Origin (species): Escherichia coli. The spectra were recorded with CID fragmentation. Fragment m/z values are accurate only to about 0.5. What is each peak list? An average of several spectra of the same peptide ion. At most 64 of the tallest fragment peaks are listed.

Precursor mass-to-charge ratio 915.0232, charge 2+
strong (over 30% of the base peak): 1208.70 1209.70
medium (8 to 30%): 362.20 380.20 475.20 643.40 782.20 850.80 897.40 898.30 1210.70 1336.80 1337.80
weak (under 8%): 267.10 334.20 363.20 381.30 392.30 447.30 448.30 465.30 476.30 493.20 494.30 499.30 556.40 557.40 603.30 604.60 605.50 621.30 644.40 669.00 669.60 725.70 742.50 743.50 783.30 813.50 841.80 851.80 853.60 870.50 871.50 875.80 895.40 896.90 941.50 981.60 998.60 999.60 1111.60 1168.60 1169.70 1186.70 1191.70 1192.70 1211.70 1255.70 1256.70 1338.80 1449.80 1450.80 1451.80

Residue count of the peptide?
Residues: 17.

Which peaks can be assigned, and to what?
499.30 y5+, 643.40 y7+, 742.50 y8+, 870.50 y9+, 998.60 y10+, 1208.70 y12+, 1336.80 y13+, 669.00 y13++, 1449.80 y14+, 725.70 y14++, 782.20 y15++, 850.80 y16++, 267.10 b2+, 380.20 b3+, 493.20 b4+, 1186.70 b10+, 362.20 b3-H2O+, 475.20 b4-H2O+, 603.30 b5-H2O+, 1168.60 b10-H2O+, 363.20 b3-H2O+ M+1, 381.30 b3+ M+1, 494.30 b4+ M+1, 644.40 y7+ M+1, 743.50 y8+ M+1, 871.50 y9+ M+1, 999.60 y10+ M+1, 1209.70 y12+ M+1, 1337.80 y13+ M+1, 1450.80 y14+ M+1

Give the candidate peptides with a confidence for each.
EHLLKPLQQVSGPLGGR
Est. probability: 0.99

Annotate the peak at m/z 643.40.
The annotation at m/z 643.40 is y7+, which stands for the last 7 residues (SGPLGGR), charge 1+.